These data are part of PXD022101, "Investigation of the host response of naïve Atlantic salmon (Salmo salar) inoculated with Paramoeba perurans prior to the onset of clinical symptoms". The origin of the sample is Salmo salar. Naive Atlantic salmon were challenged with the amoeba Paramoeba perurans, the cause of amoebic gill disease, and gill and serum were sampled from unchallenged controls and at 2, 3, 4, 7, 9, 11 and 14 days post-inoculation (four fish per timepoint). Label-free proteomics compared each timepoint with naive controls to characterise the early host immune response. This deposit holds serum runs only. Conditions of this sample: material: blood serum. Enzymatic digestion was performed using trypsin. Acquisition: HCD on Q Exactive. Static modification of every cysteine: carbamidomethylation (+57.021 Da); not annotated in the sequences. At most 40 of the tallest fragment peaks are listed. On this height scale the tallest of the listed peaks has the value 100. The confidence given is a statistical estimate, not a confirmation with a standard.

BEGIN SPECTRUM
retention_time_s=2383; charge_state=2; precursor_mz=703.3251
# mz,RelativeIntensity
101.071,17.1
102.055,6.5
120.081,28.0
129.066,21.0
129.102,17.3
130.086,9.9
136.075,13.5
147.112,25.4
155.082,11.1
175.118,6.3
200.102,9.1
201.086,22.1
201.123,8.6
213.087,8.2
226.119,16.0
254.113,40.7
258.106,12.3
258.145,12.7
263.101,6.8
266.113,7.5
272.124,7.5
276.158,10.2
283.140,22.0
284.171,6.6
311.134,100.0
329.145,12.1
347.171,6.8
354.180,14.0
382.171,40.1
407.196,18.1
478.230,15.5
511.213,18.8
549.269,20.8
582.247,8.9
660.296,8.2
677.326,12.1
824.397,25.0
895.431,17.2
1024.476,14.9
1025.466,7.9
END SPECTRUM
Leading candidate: (-17.03)-QAAGAEAFQAAMEK
Match confidence: firm
Modified residues: cyclisation to pyroglutamate on the N-terminus
Monoisotopic mass: 1404.6344 Da
Mass error: +0.9 ppm
Share of listed intensity explained: 88%
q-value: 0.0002
Precursor neutral mass: 1404.636 Da
Peak labels:
b4+	311.134
b3+	254.113
b5+	382.171
immonium F	120.081
y1+	147.112
y7+	824.397
AE internal	201.086
a4+	283.140
AG internal	129.066
y5+	549.269
b6+	511.213
y3+	407.196
y1-H2O+	129.102
y8+	895.431
immonium Q	101.071
a3+	226.119
y4+	478.230
y9+	1024.476
y2-H2O+	258.145
GAE internal	258.106
AGAE internal	329.145
y6+	677.326
a2+	155.082
y2+	276.158
y1-NH3+	130.086
QA internal	200.102
b7+	582.247
y6-NH3+	660.296
AEA internal	272.124
AFQ internal	347.171
immonium E	102.055